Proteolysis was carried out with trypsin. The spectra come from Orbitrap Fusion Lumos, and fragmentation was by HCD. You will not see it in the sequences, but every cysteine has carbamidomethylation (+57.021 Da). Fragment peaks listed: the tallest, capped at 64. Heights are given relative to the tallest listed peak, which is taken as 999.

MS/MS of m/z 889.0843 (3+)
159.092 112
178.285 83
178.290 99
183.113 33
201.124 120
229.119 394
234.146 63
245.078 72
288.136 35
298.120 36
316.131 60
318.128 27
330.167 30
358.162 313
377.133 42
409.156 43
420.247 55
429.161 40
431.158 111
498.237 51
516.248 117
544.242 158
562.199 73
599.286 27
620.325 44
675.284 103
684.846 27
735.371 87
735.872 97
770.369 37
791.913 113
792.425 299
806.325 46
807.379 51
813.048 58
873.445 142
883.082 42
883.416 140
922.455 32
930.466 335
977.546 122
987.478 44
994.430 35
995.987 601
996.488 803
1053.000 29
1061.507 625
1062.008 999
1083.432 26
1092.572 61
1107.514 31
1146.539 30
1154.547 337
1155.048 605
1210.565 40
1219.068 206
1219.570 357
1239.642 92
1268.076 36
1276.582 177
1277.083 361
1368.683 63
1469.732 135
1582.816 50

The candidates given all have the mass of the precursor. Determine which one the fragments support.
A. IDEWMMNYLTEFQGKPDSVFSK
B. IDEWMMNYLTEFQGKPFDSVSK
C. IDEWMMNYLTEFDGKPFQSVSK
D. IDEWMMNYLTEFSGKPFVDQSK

It is C, IDEWMMNYLTEFDGKPFQSVSK. How many b and y ions does each candidate match? 23 for A, 24 for B, 26 for C and 23 for D.

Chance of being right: 99%
Peaks accounted for: 159.092 -> Imm-W, 201.124 -> a2, 229.119 -> b2, 234.146 -> y2, 245.078 -> internal-DE, 288.136 -> internal-EW-CO, 298.120 -> internal-EW-H2O, 316.131 -> internal-EW, 318.128 -> internal-WM, 330.167 -> a3, 358.162 -> b3, 377.133 -> internal-MMN, 409.156 -> internal-MNY, 420.247 -> y4, 431.158 -> internal-DEW, 516.248 -> a4, 544.242 -> b4, 562.199 -> internal-DEWM, 620.325 -> y11++, 675.284 -> b5, 684.846 -> y12++, 735.371 -> y13++, 735.872 -> y13++ 13C, 791.913 -> y14++, 792.425 -> y7, 806.325 -> b6, 813.048 -> y20+++, 873.445 -> y15++, 883.082 -> precursor-H2O+++, 883.416 -> precursor-NH3+++, 930.466 -> y16++, 977.546 -> y9, 987.478 -> y17-NH3++, 995.987 -> y17++, 996.488 -> y17++ 13C, 1053.000 -> y18-NH3++, 1061.507 -> y18++, 1062.008 -> y18++ 13C, 1083.432 -> b8, 1092.572 -> y10, 1154.547 -> y19++, 1155.048 -> y19++ 13C, 1210.565 -> y20-NH3++, 1219.068 -> y20++, 1219.570 -> y20++ 13C, 1239.642 -> y11, 1268.076 -> y21-NH3++, 1276.582 -> y21++, 1277.083 -> y21++ 13C, 1368.683 -> y12, 1469.732 -> y13, 1582.816 -> y14